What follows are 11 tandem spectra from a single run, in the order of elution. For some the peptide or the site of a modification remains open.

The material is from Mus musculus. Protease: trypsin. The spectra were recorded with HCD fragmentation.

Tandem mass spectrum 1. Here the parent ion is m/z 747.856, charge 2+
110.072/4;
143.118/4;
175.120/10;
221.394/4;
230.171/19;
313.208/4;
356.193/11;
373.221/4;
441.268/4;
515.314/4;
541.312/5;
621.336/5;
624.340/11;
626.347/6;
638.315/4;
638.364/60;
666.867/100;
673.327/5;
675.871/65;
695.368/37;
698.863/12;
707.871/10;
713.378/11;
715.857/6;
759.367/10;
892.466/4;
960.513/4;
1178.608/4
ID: (tmt)-M(ox)QGQS(ph)PPAPTR 95%
Modified residues: a TMT 6/10/11-plex tag on the N-terminus, oxidation on M1 and phosphorylation on S5; Bonds covered: 4 of 10; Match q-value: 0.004
Assignments:
110.072/4 = unknown;
143.118/4 = unknown;
175.120/10 = y1;
221.394/4 = unknown;
230.171/19 = intact tag;
313.208/4 = unknown;
356.193/11 = y3-NH3;
373.221/4 = y3;
441.268/4 = b2-CH4SO;
515.314/4 = unknown;
541.312/5 = y5;
621.336/5 = y6-NH3;
624.340/11 = unknown;
626.347/6 = b4-CH4SO;
638.315/4 = unknown;
638.364/60 = y6;
666.867/100 = unknown;
673.327/5 = b4-NH3;
675.871/65 = unknown;
695.368/37 = unknown;
698.863/12 = parent-H3PO4 2+;
707.871/10 = unknown;
713.378/11 = unknown;
715.857/6 = parent-CH4SO 2+;
759.367/10 = b5-H3PO4;
892.466/4 = y9-H3PO4;
960.513/4 = unknown;
1178.608/4 = unknown

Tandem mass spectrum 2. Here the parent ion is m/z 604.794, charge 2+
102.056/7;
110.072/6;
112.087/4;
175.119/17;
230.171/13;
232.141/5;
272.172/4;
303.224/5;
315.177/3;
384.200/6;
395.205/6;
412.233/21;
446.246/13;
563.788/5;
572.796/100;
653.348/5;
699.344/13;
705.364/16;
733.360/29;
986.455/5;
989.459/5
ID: (tmt)-TDTGEPM(ox)GR 80%
Assignments:
102.056/7 = imm. E;
110.072/6 = unknown;
112.087/4 = imm. R-NH3;
175.119/17 = y1;
230.171/13 = intact tag;
232.141/5 = y2;
272.172/4 = unknown;
303.224/5 = a1;
315.177/3 = y3-CH4SO;
384.200/6 = unknown;
395.205/6 = unknown;
412.233/21 = y4-CH4SO;
446.246/13 = b2;
563.788/5 = unknown;
572.796/100 = parent-CH4SO 2+;
653.348/5 = unknown;
699.344/13 = y7-CH4SO;
705.364/16 = a5;
733.360/29 = b5;
986.455/5 = unknown;
989.459/5 = unknown

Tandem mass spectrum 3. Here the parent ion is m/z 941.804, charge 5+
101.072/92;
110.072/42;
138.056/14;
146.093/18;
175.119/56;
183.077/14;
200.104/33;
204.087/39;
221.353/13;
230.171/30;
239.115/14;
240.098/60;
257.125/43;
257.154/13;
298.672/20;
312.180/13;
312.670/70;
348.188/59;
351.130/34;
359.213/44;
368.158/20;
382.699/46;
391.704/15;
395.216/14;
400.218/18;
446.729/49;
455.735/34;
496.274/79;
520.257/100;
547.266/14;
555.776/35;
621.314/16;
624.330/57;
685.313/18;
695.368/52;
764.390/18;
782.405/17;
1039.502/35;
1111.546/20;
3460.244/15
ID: none found

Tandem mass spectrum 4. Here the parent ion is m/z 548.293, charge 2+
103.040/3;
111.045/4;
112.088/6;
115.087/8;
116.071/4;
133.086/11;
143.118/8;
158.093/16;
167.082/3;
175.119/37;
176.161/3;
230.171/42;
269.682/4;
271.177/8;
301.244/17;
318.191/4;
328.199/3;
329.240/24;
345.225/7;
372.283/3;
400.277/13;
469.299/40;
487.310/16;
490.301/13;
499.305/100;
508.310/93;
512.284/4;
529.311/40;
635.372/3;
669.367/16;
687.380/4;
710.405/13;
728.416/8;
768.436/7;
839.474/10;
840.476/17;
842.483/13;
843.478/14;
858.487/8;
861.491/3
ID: (tmt)-VAS(ph)PSGLR 95%
Modified residues: a TMT 6/10/11-plex tag on the N-terminus and phosphorylation on S3; Bonds covered: 5 of 7; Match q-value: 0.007
Assignments:
103.040/3 = unknown;
111.045/4 = unknown;
112.088/6 = imm. R-NH3;
115.087/8 = unknown;
116.071/4 = unknown;
133.086/11 = unknown;
143.118/8 = unknown;
158.093/16 = y1-NH3;
167.082/3 = unknown;
175.119/37 = y1;
176.161/3 = unknown;
230.171/42 = intact tag;
269.682/4 = unknown;
271.177/8 = y2-NH3;
301.244/17 = a1;
318.191/4 = unknown;
328.199/3 = y3-NH3;
329.240/24 = b1;
345.225/7 = y3;
372.283/3 = a2;
400.277/13 = b2;
469.299/40 = b3-H3PO4;
487.310/16 = unknown;
490.301/13 = unknown;
499.305/100 = parent-H3PO4 2+;
508.310/93 = unknown;
512.284/4 = y5-NH3;
529.311/40 = y5;
635.372/3 = unknown;
669.367/16 = y7-H3PO4;
687.380/4 = unknown;
710.405/13 = b6-H3PO4;
728.416/8 = unknown;
768.436/7 = unknown;
839.474/10 = unknown;
840.476/17 = unknown;
842.483/13 = unknown;
843.478/14 = unknown;
858.487/8 = unknown;
861.491/3 = unknown

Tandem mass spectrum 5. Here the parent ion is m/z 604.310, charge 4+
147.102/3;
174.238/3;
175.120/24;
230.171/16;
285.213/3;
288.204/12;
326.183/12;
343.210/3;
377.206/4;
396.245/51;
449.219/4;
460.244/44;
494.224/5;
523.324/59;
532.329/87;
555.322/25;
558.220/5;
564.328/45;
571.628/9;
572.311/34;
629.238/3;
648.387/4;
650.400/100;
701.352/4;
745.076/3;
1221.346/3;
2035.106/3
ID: no confident match

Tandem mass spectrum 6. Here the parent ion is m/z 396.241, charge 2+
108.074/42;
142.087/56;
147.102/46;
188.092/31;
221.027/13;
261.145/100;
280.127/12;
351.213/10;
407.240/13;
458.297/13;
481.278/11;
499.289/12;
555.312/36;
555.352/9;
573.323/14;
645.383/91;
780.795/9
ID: none found

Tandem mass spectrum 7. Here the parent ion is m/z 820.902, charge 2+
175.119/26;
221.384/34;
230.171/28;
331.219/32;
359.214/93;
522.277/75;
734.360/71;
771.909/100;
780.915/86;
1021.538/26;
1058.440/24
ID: (tmt)-EYPDQS(ph)PVLQR 85%
Modified residues: a TMT 6/10/11-plex tag on the N-terminus and phosphorylation on S6; Bonds covered: 4 of 10; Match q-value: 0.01
Assignments:
175.119/26 = y1;
221.384/34 = unknown;
230.171/28 = intact tag;
331.219/32 = a1;
359.214/93 = b1;
522.277/75 = b2;
734.360/71 = b4;
771.909/100 = parent-H3PO4 2+;
780.915/86 = unknown;
1021.538/26 = y9-H3PO4;
1058.440/24 = unknown

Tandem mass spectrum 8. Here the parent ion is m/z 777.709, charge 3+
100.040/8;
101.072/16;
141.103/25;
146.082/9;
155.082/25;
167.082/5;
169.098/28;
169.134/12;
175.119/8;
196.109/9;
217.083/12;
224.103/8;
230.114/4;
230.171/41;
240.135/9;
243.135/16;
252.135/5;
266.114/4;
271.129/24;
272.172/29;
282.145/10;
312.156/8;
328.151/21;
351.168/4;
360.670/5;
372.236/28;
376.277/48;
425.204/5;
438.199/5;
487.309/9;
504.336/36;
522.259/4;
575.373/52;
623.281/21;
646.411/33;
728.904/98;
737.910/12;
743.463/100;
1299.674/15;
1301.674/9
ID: no confident match

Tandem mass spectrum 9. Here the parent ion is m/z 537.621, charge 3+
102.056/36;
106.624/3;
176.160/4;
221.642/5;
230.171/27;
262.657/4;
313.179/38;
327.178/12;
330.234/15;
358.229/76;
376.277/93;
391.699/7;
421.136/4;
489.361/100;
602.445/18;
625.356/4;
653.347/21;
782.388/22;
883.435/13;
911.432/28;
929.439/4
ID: not identified

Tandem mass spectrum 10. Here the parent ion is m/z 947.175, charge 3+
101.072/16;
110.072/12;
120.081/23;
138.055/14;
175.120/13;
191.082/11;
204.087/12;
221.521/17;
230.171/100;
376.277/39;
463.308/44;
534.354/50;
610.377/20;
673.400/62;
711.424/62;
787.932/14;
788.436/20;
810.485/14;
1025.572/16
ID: (tmt)-K(tmt)LS(ph)IGQYDNDAASQVTFSK(tmt) 99%
Modified residues: a TMT 6/10/11-plex tag on the N-terminus, a TMT 6/10/11-plex tag on K1, phosphorylation on S3 and a TMT 6/10/11-plex tag on K19; Bonds covered: 6 of 18; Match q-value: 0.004
Assignments:
101.072/16 = imm. Q;
110.072/12 = unknown;
120.081/23 = imm. F;
138.055/14 = unknown;
175.120/13 = unknown;
191.082/11 = unknown;
204.087/12 = unknown;
221.521/17 = unknown;
230.171/100 = intact tag;
376.277/39 = y1;
463.308/44 = y2;
534.354/50 = b6-H3PO4 2+;
610.377/20 = y3;
673.400/62 = b8-H3PO4 2+;
711.424/62 = y4;
787.932/14 = b10-H3PO4 2+;
788.436/20 = b10-H3PO4 2+ iso1;
810.485/14 = y5;
1025.572/16 = y7

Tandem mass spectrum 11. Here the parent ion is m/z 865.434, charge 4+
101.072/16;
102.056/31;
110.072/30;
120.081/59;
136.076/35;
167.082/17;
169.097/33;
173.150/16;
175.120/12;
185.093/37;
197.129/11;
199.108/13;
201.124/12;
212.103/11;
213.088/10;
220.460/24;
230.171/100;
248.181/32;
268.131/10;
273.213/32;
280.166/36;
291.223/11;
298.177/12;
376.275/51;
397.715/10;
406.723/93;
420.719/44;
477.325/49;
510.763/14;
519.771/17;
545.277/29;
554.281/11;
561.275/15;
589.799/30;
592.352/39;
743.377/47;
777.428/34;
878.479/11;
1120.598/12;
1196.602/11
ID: (tmt)-DSELS(ph)PPTSAPSLVSFDDLAELTGQDTK(tmt) 90%
Modified residues: a TMT 6/10/11-plex tag on the N-terminus, phosphorylation on S5 and a TMT 6/10/11-plex tag on K28; Bonds covered: 7 of 27; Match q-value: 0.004
Assignments:
101.072/16 = imm. Q;
102.056/31 = imm. E;
110.072/30 = unknown;
120.081/59 = imm. F;
136.076/35 = unknown;
167.082/17 = unknown;
169.097/33 = unknown;
173.150/16 = unknown;
175.120/12 = unknown;
185.093/37 = unknown;
197.129/11 = unknown;
199.108/13 = unknown;
201.124/12 = unknown;
212.103/11 = unknown;
213.088/10 = unknown;
220.460/24 = unknown;
230.171/100 = intact tag;
248.181/32 = unknown;
268.131/10 = unknown;
273.213/32 = unknown;
280.166/36 = internal PSL-H2O;
291.223/11 = unknown;
298.177/12 = internal PSL;
376.275/51 = y1;
397.715/10 = unknown;
406.723/93 = unknown;
420.719/44 = unknown;
477.325/49 = y2;
510.763/14 = unknown;
519.771/17 = unknown;
545.277/29 = unknown;
554.281/11 = unknown;
561.275/15 = b3;
589.799/30 = unknown;
592.352/39 = y3;
743.377/47 = b5-H3PO4;
777.428/34 = y5;
878.479/11 = y6;
1120.598/12 = y8;
1196.602/11 = b10-H3PO4